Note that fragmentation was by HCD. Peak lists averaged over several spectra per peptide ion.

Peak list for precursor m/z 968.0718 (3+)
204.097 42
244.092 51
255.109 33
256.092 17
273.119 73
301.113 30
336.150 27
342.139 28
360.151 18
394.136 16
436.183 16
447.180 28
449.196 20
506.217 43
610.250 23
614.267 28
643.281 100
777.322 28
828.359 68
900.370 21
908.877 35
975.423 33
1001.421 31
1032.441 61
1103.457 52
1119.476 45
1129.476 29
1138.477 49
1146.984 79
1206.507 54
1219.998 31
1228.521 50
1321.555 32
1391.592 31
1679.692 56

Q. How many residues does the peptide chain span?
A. A total of 31 residues.

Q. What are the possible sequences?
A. SSSGQYSGFGQHGSGSGQSSGFGQHGTGSGQ, 99%

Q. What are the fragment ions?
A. 204.10 y2, 244.09 b3-18, 273.12 y3-18, 301.11 b4-18, 360.15 SSGQ internal, 436.18 SGQY internal, 447.18 b5, 449.20 y5, 506.22 y6, 610.25 b6, 643.28 y7, 828.36 y9, 900.37 y20-17^2, 908.88 y20^2, 975.42 y10, 1001.42 y22^2, 1032.44 y11, 1103.46 y24^2, 1119.48 y12, 1138.48 y25-17^2, 1146.98 y25^2, 1206.51 y13, 1220.00 y26-17^2, 1228.52 y26^2, 1391.59 y15, 1679.69 y19

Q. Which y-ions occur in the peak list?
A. y2, y5, y6, y7, y9, y10, y11, y12, y13, y15, y19, y20, y22, y24, y25 and y26.